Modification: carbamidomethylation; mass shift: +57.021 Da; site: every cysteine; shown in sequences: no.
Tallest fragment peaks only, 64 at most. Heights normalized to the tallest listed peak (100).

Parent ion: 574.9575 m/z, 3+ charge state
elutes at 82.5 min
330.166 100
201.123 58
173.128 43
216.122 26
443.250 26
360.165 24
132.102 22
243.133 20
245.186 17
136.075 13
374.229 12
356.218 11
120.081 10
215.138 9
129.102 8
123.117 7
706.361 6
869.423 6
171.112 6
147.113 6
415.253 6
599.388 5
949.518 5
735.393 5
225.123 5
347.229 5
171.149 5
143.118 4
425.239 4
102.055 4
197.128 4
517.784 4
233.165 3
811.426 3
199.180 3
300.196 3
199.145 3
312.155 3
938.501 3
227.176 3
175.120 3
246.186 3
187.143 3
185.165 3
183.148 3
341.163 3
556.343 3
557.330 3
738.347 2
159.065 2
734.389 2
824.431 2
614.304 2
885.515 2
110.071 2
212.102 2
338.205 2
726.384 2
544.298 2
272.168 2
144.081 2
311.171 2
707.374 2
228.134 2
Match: NNNELVAVYGNFVNR (confidence 60%)
Neutral mass: 1721.851 Da
Identified fragments: 102.055 imm E | 120.081 imm F | 136.075 imm Y | 175.120 y1+ | 706.361 y6+ | 738.347 b7-NH3+ | 869.423 y7+

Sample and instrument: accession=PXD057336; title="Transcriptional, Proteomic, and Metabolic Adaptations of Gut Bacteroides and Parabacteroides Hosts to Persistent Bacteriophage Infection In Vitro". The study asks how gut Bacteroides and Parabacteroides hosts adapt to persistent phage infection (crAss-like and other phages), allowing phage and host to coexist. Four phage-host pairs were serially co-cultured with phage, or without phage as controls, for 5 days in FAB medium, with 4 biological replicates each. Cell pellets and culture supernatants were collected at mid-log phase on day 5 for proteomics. The protease used was trypsin. Peptides were fragmented with HCD and the spectra were recorded on Orbitrap Exploris 480.